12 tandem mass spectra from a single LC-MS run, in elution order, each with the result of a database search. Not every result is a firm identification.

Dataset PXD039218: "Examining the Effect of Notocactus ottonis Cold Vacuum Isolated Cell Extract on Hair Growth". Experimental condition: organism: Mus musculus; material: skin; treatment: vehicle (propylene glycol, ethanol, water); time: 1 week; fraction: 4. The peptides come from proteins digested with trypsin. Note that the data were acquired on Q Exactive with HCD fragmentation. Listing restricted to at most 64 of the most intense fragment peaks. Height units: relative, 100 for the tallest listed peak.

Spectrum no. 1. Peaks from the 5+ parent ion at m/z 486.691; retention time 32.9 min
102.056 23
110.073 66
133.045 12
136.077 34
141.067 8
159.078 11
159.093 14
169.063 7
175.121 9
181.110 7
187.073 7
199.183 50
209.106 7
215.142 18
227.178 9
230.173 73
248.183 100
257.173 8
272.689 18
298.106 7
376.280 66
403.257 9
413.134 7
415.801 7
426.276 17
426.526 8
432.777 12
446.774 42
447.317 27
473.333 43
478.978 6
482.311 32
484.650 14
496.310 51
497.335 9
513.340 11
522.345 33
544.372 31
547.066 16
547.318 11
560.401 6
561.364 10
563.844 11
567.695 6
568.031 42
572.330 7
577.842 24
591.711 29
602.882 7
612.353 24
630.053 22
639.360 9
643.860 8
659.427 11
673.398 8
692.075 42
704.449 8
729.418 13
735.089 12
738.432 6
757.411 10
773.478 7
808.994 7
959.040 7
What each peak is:
376.28 y1 +K(tmt)
473.33 y2 +P
415.80 y3^2 +K(tmt)
497.34 y4^2 +Y
561.36 y5^2 +Q
602.88 y6-18^2
659.43 y7-18^2
102.06 E immonium
110.07 H immonium
136.08 Y immonium
230.17 intact tag
Hits:
1. (tmt)-LLEGEDAHLTQYK(tmt)PK(tmt), probability 0.90
Share of listed intensity explained: 27%
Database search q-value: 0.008

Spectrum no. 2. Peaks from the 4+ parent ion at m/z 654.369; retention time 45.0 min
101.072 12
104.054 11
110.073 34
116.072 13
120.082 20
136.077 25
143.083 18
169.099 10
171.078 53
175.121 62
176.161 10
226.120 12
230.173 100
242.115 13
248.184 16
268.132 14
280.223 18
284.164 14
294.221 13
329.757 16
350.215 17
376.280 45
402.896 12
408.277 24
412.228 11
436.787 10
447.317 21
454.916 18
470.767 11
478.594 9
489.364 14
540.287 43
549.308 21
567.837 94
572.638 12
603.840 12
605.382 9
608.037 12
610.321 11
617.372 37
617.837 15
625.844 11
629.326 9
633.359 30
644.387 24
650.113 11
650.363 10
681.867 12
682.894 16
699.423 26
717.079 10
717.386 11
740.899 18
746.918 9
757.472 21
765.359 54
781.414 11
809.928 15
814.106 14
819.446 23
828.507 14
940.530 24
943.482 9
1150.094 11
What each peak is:
175.12 y1 +R
765.36 y6
625.84 y8^2 +QK(tmt)
740.90 y10^2 +MV
294.22 b1^2 +(tmt)-K(tmt)
408.28 b3^2 +VE
436.79 b4^2 +G
567.84 b6^2 +FD
633.36 b7^2 +M
682.89 b8^2 +V
746.92 b9^2 +Q
617.37 b10^3 +K(tmt)
650.11 prec-17^4
101.07 Q immonium
104.05 M immonium
120.08 F immonium
136.08 Y immonium
230.17 intact tag
650.36 prec-17^4 13C
Hits:
1. (tmt)-K(tmt)VEGFDMVQK(tmt)PSNYER, probability 0.99
Share of listed intensity explained: 42%
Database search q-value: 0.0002

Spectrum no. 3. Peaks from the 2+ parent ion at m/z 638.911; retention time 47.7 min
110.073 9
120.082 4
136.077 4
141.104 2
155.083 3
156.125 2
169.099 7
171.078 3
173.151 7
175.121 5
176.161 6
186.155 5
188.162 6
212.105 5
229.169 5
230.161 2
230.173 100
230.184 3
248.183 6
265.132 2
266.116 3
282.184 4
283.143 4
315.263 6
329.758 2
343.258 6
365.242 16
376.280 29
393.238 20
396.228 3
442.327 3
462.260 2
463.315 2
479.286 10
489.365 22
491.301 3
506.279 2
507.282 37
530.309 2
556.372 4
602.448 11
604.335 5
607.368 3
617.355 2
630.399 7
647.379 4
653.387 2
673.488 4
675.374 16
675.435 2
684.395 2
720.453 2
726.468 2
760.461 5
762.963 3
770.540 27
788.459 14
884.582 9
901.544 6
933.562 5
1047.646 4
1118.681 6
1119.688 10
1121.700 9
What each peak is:
376.28 y1 +K(tmt)
489.37 y2 +I
602.45 y3 +I
673.49 y4 +A
770.54 y5 +P
884.58 y6 +N
393.24 b1 +(tmt)-Y
507.28 b2 +N
604.34 b3 +P
675.37 b4 +A
788.46 b5 +I
901.54 b6 +I
365.24 a1
479.29 a2
647.38 a4
760.46 a5
630.40 prec-17^2
141.10 int PA-28
169.10 int PA
212.11 int NP
282.18 int PAI
283.14 int NPA
396.23 int NPAI
136.08 Y immonium
230.17 intact tag
Hits:
1. (tmt)-YNPAIIK(tmt), probability 0.99
Share of listed intensity explained: 70%
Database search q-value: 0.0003

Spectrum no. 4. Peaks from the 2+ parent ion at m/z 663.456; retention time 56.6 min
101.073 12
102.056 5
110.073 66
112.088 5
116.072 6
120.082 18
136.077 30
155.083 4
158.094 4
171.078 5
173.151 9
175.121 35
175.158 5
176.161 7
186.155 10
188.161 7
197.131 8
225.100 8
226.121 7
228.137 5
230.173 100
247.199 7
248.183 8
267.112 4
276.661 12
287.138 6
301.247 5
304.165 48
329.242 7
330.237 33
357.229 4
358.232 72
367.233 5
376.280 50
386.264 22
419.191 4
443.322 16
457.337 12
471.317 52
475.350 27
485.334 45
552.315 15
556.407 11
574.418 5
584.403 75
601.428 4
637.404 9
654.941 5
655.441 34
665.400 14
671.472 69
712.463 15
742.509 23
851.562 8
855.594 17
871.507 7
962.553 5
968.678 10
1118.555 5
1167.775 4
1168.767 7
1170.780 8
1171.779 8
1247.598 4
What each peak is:
376.28 y1 +K(tmt)
475.35 y2 +V
574.42 y3 +V
671.47 y4 +P
742.51 y5 +A
855.59 y6 +L
968.68 y7 +I
358.23 b1 +(tmt)-Q
471.32 b2 +I
584.40 b3 +L
655.44 b4 +A
851.56 b6 +PV
457.34 y2-18
330.24 a1
443.32 a2
556.41 a3
654.94 prec-17^2
197.13 int PV
101.07 Q immonium
230.17 intact tag
Hits:
1. (tmt)-QILAPVVK(tmt), probability 0.75
2. (tmt)-QLLAPVVK(tmt), probability 0.25
These differ only by I and L, which have the same mass.

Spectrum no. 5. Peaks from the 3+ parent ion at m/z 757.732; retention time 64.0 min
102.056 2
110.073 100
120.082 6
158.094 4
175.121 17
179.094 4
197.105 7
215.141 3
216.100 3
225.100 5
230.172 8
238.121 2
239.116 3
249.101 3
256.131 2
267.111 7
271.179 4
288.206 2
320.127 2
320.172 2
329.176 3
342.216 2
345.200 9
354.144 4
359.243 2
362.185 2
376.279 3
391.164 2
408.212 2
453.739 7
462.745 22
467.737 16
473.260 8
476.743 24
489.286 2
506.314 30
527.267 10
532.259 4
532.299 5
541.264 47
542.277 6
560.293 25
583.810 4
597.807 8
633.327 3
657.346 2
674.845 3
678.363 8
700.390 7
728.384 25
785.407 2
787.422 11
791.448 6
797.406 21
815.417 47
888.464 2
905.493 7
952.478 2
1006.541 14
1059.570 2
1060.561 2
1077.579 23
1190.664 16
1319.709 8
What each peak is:
175.12 y1 +R
288.21 y2 +L
359.24 y3 +A
506.31 y4 +F
678.36 y6 +GD
791.45 y7 +L
905.49 y8 +N
1006.54 y9 +T
1077.58 y10 +A
1190.66 y11 +I
1319.71 y12 +E
345.20 b1 +(tmt)-D
473.26 b2 +Q
560.29 b3 +S
657.35 b4 +P
728.38 b5 +A
815.42 b6 +S
952.48 b7 +H
476.74 b7^2
541.26 b8^2 +E
597.81 b9^2 +I
633.33 b10^2 +A
158.09 y1-17
271.18 y2-17
342.22 y3-17
489.29 y4-17
888.46 y8-17
1059.57 y10-18
1060.56 y10-17
542.28 b3-18
467.74 b7-18^2
532.26 b8-18^2
674.85 b11-18^2
532.30 a3
700.39 a5
787.42 a6
197.11 int SH-28
216.10 int QS
225.10 int SH
238.12 int SPA-18
239.12 int HE-28
249.10 int HE-18
256.13 int SPA
267.11 int HE
320.13 int GDF
354.14 int SHE
391.16 int GDFA
102.06 E immonium
110.07 H immonium
120.08 F immonium
230.17 intact tag
Hits:
1. (tmt)-DQSPASHEIATNLGDFALR, probability 0.50
2. (tmt)-DQSPASHEIATNLGDFAIR, probability 0.50
These differ only by I and L, which have the same mass.

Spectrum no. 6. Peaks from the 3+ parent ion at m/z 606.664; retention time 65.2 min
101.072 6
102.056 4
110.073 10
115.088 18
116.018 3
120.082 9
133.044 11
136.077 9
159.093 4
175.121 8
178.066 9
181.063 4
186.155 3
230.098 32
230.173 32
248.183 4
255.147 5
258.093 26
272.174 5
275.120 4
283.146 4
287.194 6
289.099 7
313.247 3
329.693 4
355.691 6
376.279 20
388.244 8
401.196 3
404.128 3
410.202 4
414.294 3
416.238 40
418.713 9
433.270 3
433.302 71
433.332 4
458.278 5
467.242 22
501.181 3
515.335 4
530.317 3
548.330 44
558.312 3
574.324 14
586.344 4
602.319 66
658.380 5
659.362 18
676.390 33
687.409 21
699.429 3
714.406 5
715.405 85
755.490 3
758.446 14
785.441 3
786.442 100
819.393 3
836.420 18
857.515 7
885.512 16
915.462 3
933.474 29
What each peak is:
376.28 y1 +K(tmt)
433.30 y2 +G
548.33 y3 +D
676.39 y4 +Q
836.42 y5 +C(cam)
418.71 y5^2
933.47 y6 +P
467.24 y6^2
287.19 b1 +(tmt)-G
416.24 b2 +E
602.32 b3 +W
715.41 b4 +L
786.44 b5 +A
885.51 b6 +V
530.32 y3-18
658.38 y4-18
659.36 y4-17
329.69 y4-18^2
819.39 y5-17
410.20 y5-17^2
915.46 y6-18
388.24 a2
574.32 a3
687.41 a4
758.45 a5
857.52 a6
230.10 int PC(cam)-28
258.09 int PC(cam)
289.10 int C(cam)Q
404.13 int C(cam)QD
501.18 int PC(cam)QD
101.07 Q immonium
102.06 E immonium
133.04 C(cam) immonium
159.09 W immonium
230.17 intact tag
Hits:
1. (tmt)-GEWLAVPC(cam)QDGK(tmt), probability 0.99
Share of listed intensity explained: 84%
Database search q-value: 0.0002

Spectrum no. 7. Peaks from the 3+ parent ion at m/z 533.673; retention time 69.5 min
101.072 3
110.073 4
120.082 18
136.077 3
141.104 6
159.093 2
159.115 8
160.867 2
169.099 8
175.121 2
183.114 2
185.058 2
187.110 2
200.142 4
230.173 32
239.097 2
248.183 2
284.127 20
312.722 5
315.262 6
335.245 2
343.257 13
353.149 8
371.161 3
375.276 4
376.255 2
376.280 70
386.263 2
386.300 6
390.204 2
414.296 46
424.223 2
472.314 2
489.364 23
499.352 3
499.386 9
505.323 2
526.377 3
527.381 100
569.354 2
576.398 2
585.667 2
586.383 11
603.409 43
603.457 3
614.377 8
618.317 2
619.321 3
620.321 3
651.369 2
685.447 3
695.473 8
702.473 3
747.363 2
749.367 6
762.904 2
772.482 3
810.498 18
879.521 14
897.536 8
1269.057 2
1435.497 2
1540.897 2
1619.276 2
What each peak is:
376.28 y1 +K(tmt)
489.36 y2 +I
603.41 y3 +N
702.47 y4 +V
343.26 b1 +(tmt)-L
414.30 b2 +A
527.38 b3 +L
695.47 b5 +PA
810.50 b6 +D
897.54 b7 +S
586.38 y3-17
685.45 y4-17
772.48 y5-17
879.52 b7-18
315.26 a1
386.30 a2
499.39 a3
141.10 int PA-28
159.12 int SV-28
169.10 int PA
187.11 int SV
284.13 int PAD
371.16 int PADS
230.17 intact tag
Hits:
1. (tmt)-LALPADSVNIK(tmt), probability 0.99
Share of listed intensity explained: 78%
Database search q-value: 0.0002

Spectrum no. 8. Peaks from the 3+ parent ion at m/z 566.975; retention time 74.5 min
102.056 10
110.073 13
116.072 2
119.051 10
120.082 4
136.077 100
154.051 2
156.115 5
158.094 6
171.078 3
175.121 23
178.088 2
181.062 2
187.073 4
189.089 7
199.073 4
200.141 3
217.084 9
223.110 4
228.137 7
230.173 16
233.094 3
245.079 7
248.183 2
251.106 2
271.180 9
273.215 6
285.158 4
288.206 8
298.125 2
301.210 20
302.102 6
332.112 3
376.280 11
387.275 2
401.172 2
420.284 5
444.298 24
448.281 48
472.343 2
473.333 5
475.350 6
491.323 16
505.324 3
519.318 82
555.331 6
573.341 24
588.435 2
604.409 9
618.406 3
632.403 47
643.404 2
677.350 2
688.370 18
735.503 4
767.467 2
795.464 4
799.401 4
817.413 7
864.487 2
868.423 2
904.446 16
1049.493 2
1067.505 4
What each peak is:
175.12 y1 +R
288.21 y2 +L
387.28 y3 +V
444.30 y4 +G
573.34 y5 +E
688.37 y6 +D
817.41 y7 +E
904.45 y8 +S
1067.51 y9 +Y
301.21 b1 +(tmt)-A
448.28 b2 +F
519.32 b3 +A
632.40 b4 +L
795.46 b5 +Y
158.09 y1-17
271.18 y2-17
555.33 y5-18
799.40 y7-18
1049.49 y9-18
864.49 b6-18
273.22 a1
420.28 a2
491.32 a3
604.41 a4
187.07 int EG
189.09 int SE-28
199.07 int SE-18
217.08 int SE
223.11 int YS-28
233.09 int YS-18
245.08 int ED
251.11 int YS
302.10 int DEG
332.11 int SED
401.17 int DEGV
102.06 E immonium
120.08 F immonium
136.08 Y immonium
230.17 intact tag
Hits:
1. (tmt)-AFALYSEDEGVLR, probability 0.99
Share of listed intensity explained: 85%
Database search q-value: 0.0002

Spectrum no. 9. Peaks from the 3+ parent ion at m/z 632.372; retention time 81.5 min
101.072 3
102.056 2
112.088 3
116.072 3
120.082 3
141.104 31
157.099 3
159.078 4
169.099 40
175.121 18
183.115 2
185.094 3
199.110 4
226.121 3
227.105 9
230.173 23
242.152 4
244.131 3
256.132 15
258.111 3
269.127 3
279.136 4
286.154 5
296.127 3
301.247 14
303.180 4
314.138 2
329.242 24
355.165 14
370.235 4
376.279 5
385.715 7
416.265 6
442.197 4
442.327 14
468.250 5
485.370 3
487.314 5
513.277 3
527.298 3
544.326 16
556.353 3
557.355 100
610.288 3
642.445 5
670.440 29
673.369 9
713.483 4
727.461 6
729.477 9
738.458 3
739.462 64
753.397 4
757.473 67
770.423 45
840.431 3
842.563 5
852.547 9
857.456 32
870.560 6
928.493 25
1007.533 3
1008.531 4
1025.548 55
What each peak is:
175.12 y1 +R
303.18 y2 +Q
416.27 y3 +I
544.33 y4 +Q
673.37 y5 +E
770.42 y6 +P
385.72 y6^2
857.46 y7 +S
928.49 y8 +A
1025.55 y9 +P
513.28 y9^2
329.24 b1 +(tmt)-V
442.33 b2 +L
557.36 b3 +D
670.44 b4 +I
757.47 b5 +S
870.56 b6 +I
286.15 y2-17
527.30 y4-17
753.40 y6-17
840.43 y7-17
1007.53 y9-18
739.46 b5-18
852.55 b6-18
301.25 a1
642.45 a4
729.48 a5
842.56 a6
141.10 int PA-28
157.10 int SP-28
159.08 int AS
169.10 int PA
185.09 int SP
199.11 int PE-28
227.11 int PE
242.15 int QI
256.13 int PAS
258.11 int EQ
296.13 int SPE-18
314.14 int SPE
355.17 int PEQ
442.20 int SPEQ
468.25 int PEQI
610.29 int PASPEQ
101.07 Q immonium
102.06 E immonium
112.09 R-17 immonium
230.17 intact tag
Hits:
1. (tmt)-VLDISIPASPEQIQR, probability 0.99
Share of listed intensity explained: 93%
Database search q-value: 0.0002

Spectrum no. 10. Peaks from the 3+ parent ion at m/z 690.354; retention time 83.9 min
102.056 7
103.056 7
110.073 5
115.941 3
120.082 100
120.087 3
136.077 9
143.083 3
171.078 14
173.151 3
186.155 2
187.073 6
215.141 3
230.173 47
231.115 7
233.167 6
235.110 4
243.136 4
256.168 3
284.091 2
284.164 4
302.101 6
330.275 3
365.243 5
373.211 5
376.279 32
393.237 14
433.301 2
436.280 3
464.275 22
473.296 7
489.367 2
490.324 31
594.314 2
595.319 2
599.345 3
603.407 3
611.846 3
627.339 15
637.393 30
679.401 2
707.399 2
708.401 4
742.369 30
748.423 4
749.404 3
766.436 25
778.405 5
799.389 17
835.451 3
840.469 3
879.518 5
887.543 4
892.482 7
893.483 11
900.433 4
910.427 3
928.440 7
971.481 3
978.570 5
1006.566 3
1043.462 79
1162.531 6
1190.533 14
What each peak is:
376.28 y1 +K(tmt)
490.32 y2 +N
637.39 y3 +F
766.44 y4 +E
879.52 y5 +I
393.24 b1 +(tmt)-Y
464.28 b2 +A
627.34 b3 +Y
742.37 b4 +D
799.39 b5 +G
928.44 b6 +E
1043.46 b7 +D
1190.53 b8 +F
473.30 y2-17
748.42 y4-18
749.40 y4-17
910.43 b6-18
365.24 a1
436.28 a2
599.35 a3
900.43 a6
1162.53 a8
187.07 int GE
215.14 int IE-28
235.11 int AY
243.14 int IE
284.09 int DGE-18
302.10 int DGE
102.06 E immonium
120.08 F immonium
136.08 Y immonium
230.17 intact tag
Hits:
1. (tmt)-YAYDGEDFIEFNK(tmt), probability 0.99
Share of listed intensity explained: 80%
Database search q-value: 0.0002

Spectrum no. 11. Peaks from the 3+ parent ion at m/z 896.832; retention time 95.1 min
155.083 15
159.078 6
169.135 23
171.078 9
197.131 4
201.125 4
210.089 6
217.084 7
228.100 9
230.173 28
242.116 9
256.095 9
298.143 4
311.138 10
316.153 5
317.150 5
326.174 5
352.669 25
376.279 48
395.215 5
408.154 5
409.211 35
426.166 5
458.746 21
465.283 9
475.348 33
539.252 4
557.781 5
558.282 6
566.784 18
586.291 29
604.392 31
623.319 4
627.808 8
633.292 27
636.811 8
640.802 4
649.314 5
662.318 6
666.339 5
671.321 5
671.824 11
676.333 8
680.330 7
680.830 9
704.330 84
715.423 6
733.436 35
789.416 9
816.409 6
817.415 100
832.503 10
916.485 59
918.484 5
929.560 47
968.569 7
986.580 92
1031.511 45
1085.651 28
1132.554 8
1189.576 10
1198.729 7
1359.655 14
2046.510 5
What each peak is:
376.28 y1 +K(tmt)
475.35 y2 +V
604.39 y3 +E
733.44 y4 +E
832.50 y5 +V
929.56 y6 +P
465.28 y6^2
986.58 y7 +G
1085.65 y8 +V
1198.73 y9 +L
633.29 b4
704.33 b5 +A
817.42 b6 +I
916.49 b7 +V
1031.51 b8 +D
1132.55 b9 +T
1189.58 b10 +G
715.42 y4-18
968.57 y7-18
1359.66 b12-18
676.33 a5
789.42 a6
155.08 int GP
159.08 int TG
169.14 int PV-28
197.13 int PV
201.13 int SL
217.08 int DT
298.14 int VDT-18
316.15 int VDT
326.17 int PVE
230.17 intact tag
Hits:
1. (tmt)-GGC(cam)EAIVDTGTSLLVGPVEEVK(tmt), probability 0.99
Share of listed intensity explained: 73%
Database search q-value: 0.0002

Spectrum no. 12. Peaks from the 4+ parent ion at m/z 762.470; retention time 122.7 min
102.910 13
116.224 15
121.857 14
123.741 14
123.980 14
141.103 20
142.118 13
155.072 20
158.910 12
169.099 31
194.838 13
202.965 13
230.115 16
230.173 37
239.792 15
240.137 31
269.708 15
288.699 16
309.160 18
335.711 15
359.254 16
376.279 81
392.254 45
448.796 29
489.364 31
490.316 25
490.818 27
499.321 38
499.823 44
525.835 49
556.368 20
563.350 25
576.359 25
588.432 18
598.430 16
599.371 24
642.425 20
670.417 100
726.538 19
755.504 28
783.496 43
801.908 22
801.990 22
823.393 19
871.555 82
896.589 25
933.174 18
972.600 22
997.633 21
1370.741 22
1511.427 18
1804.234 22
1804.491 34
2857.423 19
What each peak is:
376.28 y1 +K(tmt)
489.36 y2 +I
588.43 y3 +V
871.56 y6 +PAD
972.60 y7 +T
556.37 b4
670.42 b5 +N
783.50 b6 +L
896.59 b7 +L
997.63 b8 +T
359.25 y1-17
755.50 a6
230.12 int TAG
240.14 int PAA
230.17 intact tag
Hits:
1. (tmt)-VGGINLLTAGALAGVPAASLVTPADVIK(tmt), probability 0.90
Share of listed intensity explained: 40%
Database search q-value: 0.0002